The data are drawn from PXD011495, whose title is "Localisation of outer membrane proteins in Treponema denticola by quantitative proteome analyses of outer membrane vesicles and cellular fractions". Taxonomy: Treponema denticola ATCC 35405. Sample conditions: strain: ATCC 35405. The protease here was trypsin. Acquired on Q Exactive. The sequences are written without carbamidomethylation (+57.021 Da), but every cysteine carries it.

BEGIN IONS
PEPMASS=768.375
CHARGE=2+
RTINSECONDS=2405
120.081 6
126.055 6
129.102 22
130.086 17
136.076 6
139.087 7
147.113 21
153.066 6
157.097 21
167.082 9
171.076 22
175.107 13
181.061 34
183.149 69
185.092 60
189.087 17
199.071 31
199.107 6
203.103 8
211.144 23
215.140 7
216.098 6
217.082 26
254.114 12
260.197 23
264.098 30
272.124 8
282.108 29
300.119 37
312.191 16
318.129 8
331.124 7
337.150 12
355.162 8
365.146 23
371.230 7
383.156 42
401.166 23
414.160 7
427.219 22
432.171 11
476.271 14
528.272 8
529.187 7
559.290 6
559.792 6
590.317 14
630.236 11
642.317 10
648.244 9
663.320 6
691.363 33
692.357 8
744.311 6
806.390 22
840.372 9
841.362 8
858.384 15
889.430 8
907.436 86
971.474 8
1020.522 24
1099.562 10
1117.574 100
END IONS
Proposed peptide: ESTTPITDTNSEIK - 99%
PTMs: none
Theoretical neutral mass: 1534.7362 Da
Intensity explained: 67%
Protein match: Conserved domain protein (TDE_1615, Q73M94)
Protein positions: 120-133
Precursor neutral mass: 1534.735 Da
Residues whose order the peaks leave open: E1-S2, S11-E12
Peak assignments: 129.102 y1-H2O | 130.086 y1-NH3 | 147.113 y1 | 175.107 int. TT-CO | 183.149 int. PI-CO | 185.092 int. TT-H2O | 189.087 a2 | 199.071 b2-H2O | 199.107 int. TP | 203.103 int. TT | 211.144 int. PI | 215.140 int. IT | 216.098 int. TN | 217.082 b2 | 260.197 y2 | 300.119 b3-H2O | 312.191 int. TPI | 318.129 b3 | 331.124 int. DTN | 371.230 y3-H2O | 401.166 b4-H2O | 427.219 int. PITD | 432.171 int. TDTN | 476.271 y4 | 559.290 y10²⁺ | 559.792 y10²⁺ isotope | 590.317 y5 | 691.363 y6 | 806.390 y7 | 889.430 y8-H2O | 907.436 y8 | 1020.522 y9 | 1099.562 y10-H2O | 1117.574 y10